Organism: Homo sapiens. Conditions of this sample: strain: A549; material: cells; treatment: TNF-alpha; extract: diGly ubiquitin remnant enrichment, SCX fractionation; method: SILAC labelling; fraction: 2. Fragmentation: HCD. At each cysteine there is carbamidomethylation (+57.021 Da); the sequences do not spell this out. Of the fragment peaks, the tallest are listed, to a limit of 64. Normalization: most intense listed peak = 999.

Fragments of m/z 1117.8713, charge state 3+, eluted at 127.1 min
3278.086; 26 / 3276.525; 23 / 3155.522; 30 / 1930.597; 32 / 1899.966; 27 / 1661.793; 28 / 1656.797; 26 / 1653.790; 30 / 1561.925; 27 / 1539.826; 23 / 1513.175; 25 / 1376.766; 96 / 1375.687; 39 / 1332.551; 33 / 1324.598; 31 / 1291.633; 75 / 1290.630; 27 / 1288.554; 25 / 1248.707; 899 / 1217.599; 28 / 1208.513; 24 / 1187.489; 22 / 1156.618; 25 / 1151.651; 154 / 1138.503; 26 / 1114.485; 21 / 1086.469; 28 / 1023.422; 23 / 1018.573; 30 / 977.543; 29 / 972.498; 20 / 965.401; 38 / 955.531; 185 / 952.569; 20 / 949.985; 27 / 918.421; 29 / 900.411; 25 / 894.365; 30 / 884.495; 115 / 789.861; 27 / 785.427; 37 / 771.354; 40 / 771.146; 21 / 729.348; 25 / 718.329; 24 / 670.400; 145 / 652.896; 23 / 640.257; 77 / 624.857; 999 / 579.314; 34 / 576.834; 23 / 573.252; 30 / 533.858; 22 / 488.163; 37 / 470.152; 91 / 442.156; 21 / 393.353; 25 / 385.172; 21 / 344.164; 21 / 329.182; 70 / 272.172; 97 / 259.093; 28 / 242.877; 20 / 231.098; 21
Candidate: EENDLGLFGYWQTEEYQPPVAVDGKVPRN isolated at M+1
Match probability: 0.90
PTMs: none | Elemental formula: C151H220N38O49 | Calculated mass: 3349.5891 Da | Intensity explained: 72% | Bond coverage: 15 of 28 | Source protein: DNA repair protein complementing XP-C cells (XPC, Q01831) | Location: 726-754 | Observed mass: 3350.592 Da (M+1 peak) | Stretches of unproven order: N3-D4, G6-L7, G9-Y10, W11-Q12, T13-E15, P19-V20, G24-N29
Ion assignments:
3278.086; 26 <n/a> / 3276.525; 23 <n/a> / 3155.522; 30 <n/a> / 1930.597; 32 <n/a> / 1899.966; 27 <n/a> / 1661.793; 28 <n/a> / 1656.797; 26 <n/a> / 1653.790; 30 <n/a> / 1561.925; 27 <n/a> / 1539.826; 23 <y14> / 1513.175; 25 <n/a> / 1376.766; 96 <y13> / 1375.687; 39 <y24^2> / 1332.551; 33 <n/a> / 1324.598; 31 <n/a> / 1291.633; 75 <n/a> / 1290.630; 27 <y22^2> / 1288.554; 25 <n/a> / 1248.707; 899 <y12> / 1217.599; 28 <n/a> / 1208.513; 24 <n/a> / 1187.489; 22 <n/a> / 1156.618; 25 <n/a> / 1151.651; 154 <y11> / 1138.503; 26 <b10> / 1114.485; 21 <n/a> / 1086.469; 28 <n/a> / 1023.422; 23 <n/a> / 1018.573; 30 <n/a> / 977.543; 29 <n/a> / 972.498; 20 <n/a> / 965.401; 38 <n/a> / 955.531; 185 <y9> / 952.569; 20 <n/a> / 949.985; 27 <y17^2> / 918.421; 29 <b8> / 900.411; 25 <b8-18> / 894.365; 30 <n/a> / 884.495; 115 <y8> / 789.861; 27 <n/a> / 785.427; 37 <y7> / 771.354; 40 <b7> / 771.146; 21 <n/a> / 729.348; 25 <n/a> / 718.329; 24 <n/a> / 670.400; 145 <y6> / 652.896; 23 <n/a> / 640.257; 77 <b6-18> / 624.857; 999 <y12^2> / 579.314; 34 <internal PPVAVD> / 576.834; 23 <n/a> / 573.252; 30 <n/a> / 533.858; 22 <n/a> / 488.163; 37 <b4> / 470.152; 91 <b4-18> / 442.156; 21 <n/a> / 393.353; 25 <n/a> / 385.172; 21 <n/a> / 344.164; 21 <n/a> / 329.182; 70 <n/a> / 272.172; 97 <n/a> / 259.093; 28 <b2> / 242.877; 20 <n/a> / 231.098; 21 <a2>